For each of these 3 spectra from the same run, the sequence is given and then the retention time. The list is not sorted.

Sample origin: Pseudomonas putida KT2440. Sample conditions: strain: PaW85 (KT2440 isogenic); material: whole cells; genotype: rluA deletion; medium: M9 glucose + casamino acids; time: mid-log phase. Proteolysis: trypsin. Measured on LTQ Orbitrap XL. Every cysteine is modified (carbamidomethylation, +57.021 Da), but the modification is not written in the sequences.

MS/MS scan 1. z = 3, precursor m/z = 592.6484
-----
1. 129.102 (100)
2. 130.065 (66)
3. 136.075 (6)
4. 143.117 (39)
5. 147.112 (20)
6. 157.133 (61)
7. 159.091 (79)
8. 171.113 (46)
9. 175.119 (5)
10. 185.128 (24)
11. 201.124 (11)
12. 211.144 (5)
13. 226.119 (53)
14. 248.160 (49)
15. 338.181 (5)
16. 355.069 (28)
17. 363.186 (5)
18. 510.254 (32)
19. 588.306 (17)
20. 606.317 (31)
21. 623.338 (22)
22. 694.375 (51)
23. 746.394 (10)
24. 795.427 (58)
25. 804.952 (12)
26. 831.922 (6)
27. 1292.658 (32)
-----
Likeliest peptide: LGANKPVDWTALFDTK
Assignment confidence: confident, 99%
Close rivals: n/a
What each peak is:
-----
1. 129.102 (100) [y1-H2O]
2. 130.065 (66) [unknown]
3. 136.075 (6) [unknown]
4. 143.117 (39) [a2]
5. 147.112 (20) [y1]
6. 157.133 (61) [internal AL-CO]
7. 159.091 (79) [imm. W]
8. 171.113 (46) [b2]
9. 175.119 (5) [unknown]
10. 185.128 (24) [internal AL]
11. 201.124 (11) [unknown]
12. 211.144 (5) [unknown]
13. 226.119 (53) [unknown]
14. 248.160 (49) [y2]
15. 338.181 (5) [b4-H2O]
16. 355.069 (28) [unknown]
17. 363.186 (5) [y3]
18. 510.254 (32) [y4]
19. 588.306 (17) [unknown]
20. 606.317 (31) [y5-NH3]
21. 623.338 (22) [y5]
22. 694.375 (51) [y6]
23. 746.394 (10) [unknown]
24. 795.427 (58) [b8]
25. 804.952 (12) [unknown]
26. 831.922 (6) [y15^2+]
27. 1292.658 (32) [y11]
-----
RT: 190.2 min

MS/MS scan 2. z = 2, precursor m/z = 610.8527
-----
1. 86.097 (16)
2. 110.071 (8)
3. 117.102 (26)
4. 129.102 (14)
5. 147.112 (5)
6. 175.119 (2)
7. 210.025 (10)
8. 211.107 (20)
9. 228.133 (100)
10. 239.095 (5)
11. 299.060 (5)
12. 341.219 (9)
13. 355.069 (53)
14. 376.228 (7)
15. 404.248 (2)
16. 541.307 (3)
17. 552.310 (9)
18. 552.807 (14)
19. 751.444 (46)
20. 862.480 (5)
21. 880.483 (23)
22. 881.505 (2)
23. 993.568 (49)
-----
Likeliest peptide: VQIEPLHASVK
Assignment confidence: confident, 99%
Close rivals: n/a
What each peak is:
-----
1. 86.097 (16) [imm. L/I]
2. 110.071 (8) [imm. H]
3. 117.102 (26) [unknown]
4. 129.102 (14) [y1-H2O]
5. 147.112 (5) [y1]
6. 175.119 (2) [unknown]
7. 210.025 (10) [unknown]
8. 211.107 (20) [b2-NH3]
9. 228.133 (100) [b2]
10. 239.095 (5) [unknown]
11. 299.060 (5) [unknown]
12. 341.219 (9) [b3]
13. 355.069 (53) [unknown]
14. 376.228 (7) [y7^2+]
15. 404.248 (2) [y4]
16. 541.307 (3) [y5]
17. 552.310 (9) [y10-H2O^2+]
18. 552.807 (14) [y10-NH3^2+]
19. 751.444 (46) [y7]
20. 862.480 (5) [y8-H2O]
21. 880.483 (23) [y8]
22. 881.505 (2) [unknown]
23. 993.568 (49) [y9]
-----
RT: 82.1 min

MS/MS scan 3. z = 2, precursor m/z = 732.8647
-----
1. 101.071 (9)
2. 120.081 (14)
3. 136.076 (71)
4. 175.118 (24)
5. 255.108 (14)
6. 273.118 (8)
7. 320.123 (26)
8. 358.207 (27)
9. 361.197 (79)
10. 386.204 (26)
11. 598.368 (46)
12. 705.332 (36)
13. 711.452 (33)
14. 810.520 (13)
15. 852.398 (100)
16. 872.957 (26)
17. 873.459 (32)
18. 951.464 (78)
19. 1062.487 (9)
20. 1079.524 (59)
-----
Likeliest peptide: GASGLQVFTQDWR
Assignment confidence: confident, 99%
Close rivals: n/a
What each peak is:
-----
1. 101.071 (9) [a2]
2. 120.081 (14) [imm. F]
3. 136.076 (71) [unknown]
4. 175.118 (24) [y1]
5. 255.108 (14) [b4-H2O]
6. 273.118 (8) [b4]
7. 320.123 (26) [unknown]
8. 358.207 (27) [a5]
9. 361.197 (79) [y2]
10. 386.204 (26) [b5]
11. 598.368 (46) [unknown]
12. 705.332 (36) [y5]
13. 711.452 (33) [unknown]
14. 810.520 (13) [unknown]
15. 852.398 (100) [y6]
16. 872.957 (26) [unknown]
17. 873.459 (32) [unknown]
18. 951.464 (78) [y7]
19. 1062.487 (9) [y8-NH3]
20. 1079.524 (59) [y8]
-----
RT: 180.1 min